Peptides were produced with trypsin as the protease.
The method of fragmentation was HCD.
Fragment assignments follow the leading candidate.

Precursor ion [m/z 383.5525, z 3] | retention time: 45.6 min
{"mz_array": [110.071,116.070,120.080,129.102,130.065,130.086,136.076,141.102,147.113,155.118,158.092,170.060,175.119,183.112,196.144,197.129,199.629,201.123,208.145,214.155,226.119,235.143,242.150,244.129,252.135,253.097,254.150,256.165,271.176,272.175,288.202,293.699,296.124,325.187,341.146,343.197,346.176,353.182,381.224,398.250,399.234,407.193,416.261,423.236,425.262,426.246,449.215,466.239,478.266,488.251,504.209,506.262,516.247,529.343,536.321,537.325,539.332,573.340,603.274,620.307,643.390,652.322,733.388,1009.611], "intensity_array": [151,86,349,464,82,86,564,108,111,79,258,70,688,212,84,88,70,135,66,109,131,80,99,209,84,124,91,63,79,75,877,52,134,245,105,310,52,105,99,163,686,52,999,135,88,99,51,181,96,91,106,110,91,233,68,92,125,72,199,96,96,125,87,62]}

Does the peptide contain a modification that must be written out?
None to report.

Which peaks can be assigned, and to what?
416.26	y3
288.20	y2
175.12	y1
399.23	y3-NH3
136.08	imm. Y
343.20	b3
158.09	y1-NH3
325.19	b3-H2O
529.34	y4
244.13	b2
603.27	b5-NH3
398.25	y3-H2O
226.12	b2-H2O
506.26	b4
214.16	IQ-CO internal
242.15	IQ internal
643.39	y5
620.31	b5
478.27	a4
488.25	b4-H2O
733.39	b6
271.18	y2-NH3

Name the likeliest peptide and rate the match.
- DKVYNIQIR (firm, 99%)

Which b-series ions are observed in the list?
b2, b3, b4, b5 and b6.

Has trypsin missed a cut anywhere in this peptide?
The count is 1, after K2.

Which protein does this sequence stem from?
Lymphocyte cytosolic protein 2 (LCP2, Q13094), residues 467 to 475.